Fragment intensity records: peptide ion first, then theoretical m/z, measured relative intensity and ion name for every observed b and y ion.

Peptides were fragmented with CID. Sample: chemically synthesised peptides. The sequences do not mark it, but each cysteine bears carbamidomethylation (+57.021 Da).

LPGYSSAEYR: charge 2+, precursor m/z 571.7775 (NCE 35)
(515.235,100) <y9(2+)>
(712.326,20) <y6>
(932.411,19) <y8>
(338.182,12) <y2>
(805.373,7) <b8>
(625.294,6) <y5>
(875.389,4) <y7>
(1029.464,4) <y9>
(431.229,4) <b4>
(538.262,3) <y4>
(211.144,3) <b2>
(467.225,2) <y3>
(518.261,2) <b5>
(268.166,1) <b3>
(676.330,1) <b7>
(968.436,1) <b9>
(175.119,1) <y1>
(466.709,1) <y8(2+)>
(605.293,1) <b6>
(313.151,1) <y5(2+)>

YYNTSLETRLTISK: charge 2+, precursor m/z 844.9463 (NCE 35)
(818.509,100) <y7>
(1455.748,100) <b12>
(947.552,85) <y8>
(1147.668,75) <y10>
(1060.636,69) <y9>
(681.883,64) <y12(2+)>
(763.415,52) <y13(2+)>
(1342.664,51) <b11>
(1248.716,39) <y11>
(1542.780,34) <b13>
(1241.616,34) <b10>
(1362.759,33) <y12>
(1128.532,31) <b9>
(717.462,30) <y6>
(624.862,25) <y11(2+)>
(448.277,24) <y4>
(347.229,23) <y3>
(561.361,17) <y5>
(327.134,16) <b2>
(542.225,13) <b4>
(441.177,13) <b3>
(629.257,10) <b5>
(771.894,9) <b13(2+)>
(671.836,8) <b11(2+)>
(1525.822,7) <y13>
(574.338,7) <y10(2+)>
(728.378,7) <b12(2+)>
(871.383,7) <b7>
(742.341,6) <b6>
(621.312,5) <b10(2+)>
(972.431,4) <b8>
(530.822,3) <y9(2+)>
(474.280,1) <y8(2+)>

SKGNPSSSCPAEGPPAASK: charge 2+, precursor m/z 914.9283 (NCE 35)
(627.346,100) <y7>
(1442.658,94) <y15>
(1202.511,78) <b12>
(924.479,69) <y10>
(1259.532,52) <b13>
(721.833,46) <y15(2+)>
(570.325,44) <y6>
(905.378,41) <b9>
(1171.541,36) <y12>
(1084.509,35) <y11>
(1258.573,30) <y13>
(756.389,25) <y8>
(571.283,18) <b6>
(1073.468,18) <b11>
(387.199,16) <b4>
(745.348,14) <b8>
(1595.712,13) <b17>
(798.360,13) <b17(2+)>
(1613.722,12) <y17>
(1345.605,12) <y14>
(473.272,11) <y5>
(1524.675,11) <b16>
(807.365,11) <y17(2+)>
(871.412,10) <y18(2+)>
(841.876,10) <b18(2+)>
(658.315,9) <b7>
(305.182,8) <y3>
(827.426,8) <y9>
(778.854,8) <y16(2+)>
(1356.585,7) <b14>
(727.322,5) <b15(2+)>
(762.841,5) <b16(2+)>
(673.306,4) <y14(2+)>
(484.251,4) <b5>
(376.219,3) <y4>
(1556.701,3) <y16>
(1002.431,3) <b10>
(1682.744,2) <b18>
(630.270,2) <b13(2+)>
(678.796,1) <b14(2+)>
(629.790,1) <y13(2+)>
(1453.638,1) <b15>
(537.238,1) <b11(2+)>
(453.193,1) <b9(2+)>
(601.759,1) <b12(2+)>
(542.758,1) <y11(2+)>
(462.743,1) <y10(2+)>
(414.217,1) <y9(2+)>
(273.156,1) <b3>

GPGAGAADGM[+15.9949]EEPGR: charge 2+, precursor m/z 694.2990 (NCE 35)
(977.399,100) <y9>
(329.193,97) <y3>
(791.335,91) <y7>
(1105.458,83) <y11>
(1059.405,78) <b12>
(906.362,77) <y8>
(597.263,48) <b8>
(1048.436,29) <y10>
(283.140,25) <b4>
(458.236,25) <y4>
(411.199,25) <b6>
(930.362,24) <b11>
(587.278,23) <y5>
(617.262,19) <y13(2+)>
(1233.516,18) <y13>
(665.788,13) <y14(2+)>
(482.236,12) <b7>
(340.162,10) <b5>
(1156.458,9) <b13>
(734.314,8) <y6>
(588.751,6) <y12(2+)>
(654.284,5) <b9>
(1176.495,5) <y12>
(801.320,3) <b10>
(1213.479,2) <b14>
(212.103,2) <b3>
(232.140,1) <y2>
(396.171,1) <y7(2+)>
(489.203,1) <y9(2+)>
(524.722,1) <y10(2+)>

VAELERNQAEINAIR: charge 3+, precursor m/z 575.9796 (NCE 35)
(778.413,100) <y13(2+)>
(715.410,40) <y6>
(713.892,37) <y12(2+)>
(506.265,30) <b9(2+)>
(586.367,26) <y5>
(657.350,25) <y11(2+)>
(813.932,25) <y14(2+)>
(470.746,25) <b8(2+)>
(473.283,22) <y4>
(786.447,13) <y7>
(592.828,12) <y10(2+)>
(627.328,9) <b11(2+)>
(719.868,8) <b13(2+)>
(300.155,8) <b3>
(413.239,6) <b4>
(359.240,5) <y3>
(514.778,5) <y9(2+)>
(684.349,4) <b12(2+)>
(542.282,4) <b5>
(698.383,4) <b6>
(776.410,4) <b14(2+)>
(171.113,4) <b2>
(1140.564,4) <b10>
(288.203,3) <y2>
(812.426,3) <b7>
(940.485,3) <b8>
(1011.522,3) <b9>
(457.756,2) <y8(2+)>
(406.717,2) <b7(2+)>
(358.208,2) <y6(2+)>
(570.786,2) <b10(2+)>
(175.119,2) <y1>
(914.505,1) <y8>
(393.727,1) <y7(2+)>
(293.687,1) <y5(2+)>
(349.695,1) <b6(2+)>
(1028.548,1) <y9>
(237.145,1) <y4(2+)>
(180.124,1) <y3(2+)>

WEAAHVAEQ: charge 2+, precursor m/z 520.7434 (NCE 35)
(725.358,100) <y7>
(894.410,70) <b8>
(316.129,39) <b2>
(765.368,33) <b7>
(694.331,21) <b6>
(654.321,13) <y6>
(446.225,13) <y4>
(447.709,12) <b8(2+)>
(854.400,10) <y8>
(595.262,10) <b5>
(276.119,9) <y2>
(583.283,9) <y5>
(347.156,8) <y3>
(387.166,8) <b3>
(147.076,3) <y1>
(458.203,3) <b4>
(383.188,1) <b7(2+)>
(298.135,1) <b5(2+)>
(363.182,1) <y7(2+)>
(292.145,1) <y5(2+)>

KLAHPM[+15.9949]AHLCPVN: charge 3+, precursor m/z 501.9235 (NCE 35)
(686.355,100) <b12(2+)>
(588.294,24) <b10(2+)>
(688.334,8) <y12(2+)>
(329.182,6) <y3>
(450.282,6) <b4>
(489.213,6) <y4>
(527.744,5) <y9(2+)>
(451.737,3) <b8(2+)>
(636.821,2) <b11(2+)>
(479.218,2) <y8(2+)>
(508.279,1) <b9(2+)>
(631.792,1) <y11(2+)>
(313.223,1) <b3>
(602.297,1) <y5>
(383.207,1) <b7(2+)>
(370.181,1) <y6(2+)>
(242.186,1) <b2>
(232.129,1) <y2>
(596.273,1) <y10(2+)>
(1015.551,1) <b9>
(347.689,1) <b6(2+)>
(694.370,1) <b6>
(547.335,1) <b5>
(274.171,1) <b5(2+)>
(902.466,1) <b8>
(739.356,1) <y6>
(810.393,1) <y7>
(157.115,1) <b3(2+)>
(1175.581,1) <b10>
(765.408,1) <b7>
(1191.540,1) <y10>
(1272.634,1) <b11>

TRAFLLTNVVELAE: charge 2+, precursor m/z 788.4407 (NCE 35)
(714.914,100) <b13(2+)>
(679.396,63) <b12(2+)>
(622.854,26) <b11(2+)>
(1115.657,25) <b10>
(1244.700,19) <b11>
(1016.589,18) <b9>
(702.430,15) <b6>
(1357.784,10) <b12>
(589.346,9) <b5>
(461.224,8) <y4>
(874.452,7) <y8>
(773.404,7) <y7>
(560.293,6) <y5>
(332.182,6) <y3>
(803.477,6) <b7>
(987.536,5) <y9>
(917.520,5) <b8>
(659.361,5) <y6>
(1100.620,4) <y10>
(558.332,3) <b10(2+)>
(476.262,3) <b4>
(508.798,2) <b9(2+)>
(1428.821,2) <b13>
(329.193,1) <b3>
(258.156,1) <b2>
(459.264,1) <b8(2+)>
(1318.725,1) <y12>
(1247.688,1) <y11>
(402.242,1) <b7(2+)>

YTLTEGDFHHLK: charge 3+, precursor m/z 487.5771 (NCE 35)
(598.807,100) <y10(2+)>
(649.330,21) <y11(2+)>
(542.265,12) <y9(2+)>
(265.118,10) <b2>
(341.195,5) <y5(2+)>
(427.219,4) <y7(2+)>
(657.809,1) <b11(2+)>
(681.383,1) <y5>
(534.315,1) <y4>
(397.256,1) <y3>
(853.432,1) <y7>
(780.341,1) <b7>
(601.267,1) <b10(2+)>
(260.197,1) <y2>
(491.741,1) <y8(2+)>
(982.474,1) <y8>
(398.709,1) <y6(2+)>
(147.113,1) <y1>
(479.250,1) <b4>
(608.293,1) <b5>
(267.661,1) <y4(2+)>
(378.202,1) <b3>
(1083.522,1) <y9>
(796.410,1) <y6>
(665.314,1) <b6>
(1201.527,1) <b10>
(927.409,1) <b8>
(1064.468,1) <b9>

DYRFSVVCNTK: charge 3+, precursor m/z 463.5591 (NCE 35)
(621.302,100) <y5>
(522.234,94) <y4>
(311.155,73) <y5(2+)>
(434.222,58) <b7(2+)>
(384.687,58) <b6(2+)>
(768.367,49) <b6>
(362.203,36) <y3>
(555.790,25) <y9(2+)>
(360.689,19) <y6(2+)>
(669.299,18) <b5>
(335.153,15) <b5(2+)>
(720.371,11) <y6>
(435.199,10) <b3>
(261.621,6) <y4(2+)>
(582.267,5) <b4>
(514.237,5) <b8(2+)>
(404.205,4) <y7(2+)>
(279.098,3) <b2>
(867.436,2) <b7>
(571.258,2) <b9(2+)>
(637.322,2) <y10(2+)>
(248.160,2) <y2>
(807.403,1) <y7>
(147.113,1) <y1>
(218.103,1) <b3(2+)>
(291.637,1) <b4(2+)>
(477.739,1) <y8(2+)>
(181.605,1) <y3(2+)>

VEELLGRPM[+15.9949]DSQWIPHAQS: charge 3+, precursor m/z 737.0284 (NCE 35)
(813.378,100) <y14(2+)>
(990.983,44) <y17(2+)>
(869.920,38) <y15(2+)>
(835.914,26) <b14(2+)>
(539.257,21) <y5>
(706.817,20) <y12(2+)>
(779.372,17) <b13(2+)>
(926.462,17) <y16(2+)>
(686.332,16) <b12(2+)>
(584.329,15) <b5>
(838.421,15) <y7>
(797.452,12) <b7>
(471.245,8) <b4>
(784.867,7) <y13(2+)>
(652.341,7) <y6>
(358.161,5) <b3>
(622.303,4) <b11(2+)>
(229.118,3) <b2>
(966.479,2) <y8>
(641.350,2) <b6>
(1053.511,2) <y9>
(1052.518,2) <b18(2+)>
(521.273,1) <b9(2+)>
(952.970,1) <b16(2+)>
(578.787,1) <b10(2+)>
(442.204,1) <y4>
(483.743,1) <y8(2+)>
(1371.657,1) <b12>
(884.440,1) <b15(2+)>
(419.714,1) <y7(2+)>
(1156.567,1) <b10>
(1243.599,1) <b11>
(527.259,1) <y9(2+)>
(988.488,1) <b17(2+)>
(1412.626,1) <y12>
(1041.540,1) <b9>
(894.504,1) <b8>
(326.674,1) <y6(2+)>
(399.229,1) <b7(2+)>
(1168.538,1) <y10>
(658.290,1) <y11(2+)>
(305.146,1) <y3>
(1315.574,1) <y11>
(270.132,1) <y5(2+)>
(234.108,1) <y2>
(1557.737,1) <b13>
(1670.821,1) <b14>

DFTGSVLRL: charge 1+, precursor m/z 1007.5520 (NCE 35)
(892.525,100) <y8>
(876.457,12) <b8>
(745.457,2) <y7>
(644.409,2) <y6>
(587.388,1) <y5>
(607.272,1) <b6>
(720.356,1) <b7>
(500.355,1) <y4>
(508.204,1) <b5>
(401.287,1) <y3>
(364.150,1) <b3>
(421.172,1) <b4>
(288.203,1) <y2>

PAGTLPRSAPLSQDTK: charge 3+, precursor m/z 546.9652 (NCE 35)
(735.899,100) <y14(2+)>
(771.418,61) <y15(2+)>
(696.367,39) <b14(2+)>
(248.160,12) <y2>
(600.323,10) <y11(2+)>
(656.865,7) <y12(2+)>
(707.388,4) <y13(2+)>
(426.240,4) <b9(2+)>
(851.473,4) <b9>
(788.415,4) <y7>
(537.303,3) <b6>
(169.097,3) <b2>
(440.250,3) <b5>
(394.711,3) <y7(2+)>
(574.825,2) <b12(2+)>
(531.309,2) <b11(2+)>
(226.119,2) <b3>
(578.278,1) <y5>
(1061.610,1) <b11>
(327.166,1) <b4>
(638.854,1) <b13(2+)>
(746.891,1) <b15(2+)>
(347.206,1) <b7(2+)>
(390.722,1) <b8(2+)>
(946.484,1) <y9>
(691.362,1) <y6>
(491.246,1) <y4>
(473.746,1) <y9(2+)>
(363.187,1) <y3>
(780.436,1) <b8>
(1148.642,1) <b12>
(693.404,1) <b7>
(430.230,1) <y8(2+)>
(246.127,1) <y4(2+)>
(948.526,1) <b10>
(859.452,1) <y8>
(1276.701,1) <b13>

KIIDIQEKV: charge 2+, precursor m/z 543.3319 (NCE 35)
(484.792,100) <b8(2+)>
(844.477,62) <y7>
(470.297,59) <b4>
(840.483,44) <b7>
(957.562,44) <y8>
(616.366,42) <y5>
(731.393,31) <y6>
(355.270,28) <b3>
(503.282,21) <y4>
(479.284,19) <y8(2+)>
(583.381,18) <b5>
(711.440,18) <b6>
(968.578,16) <b8>
(246.181,16) <y2>
(242.186,16) <b2>
(375.224,9) <y3>
(422.742,8) <y7(2+)>
(420.745,8) <b7(2+)>
(356.224,6) <b6(2+)>
(366.200,4) <y6(2+)>
(252.145,3) <y4(2+)>
(292.194,1) <b5(2+)>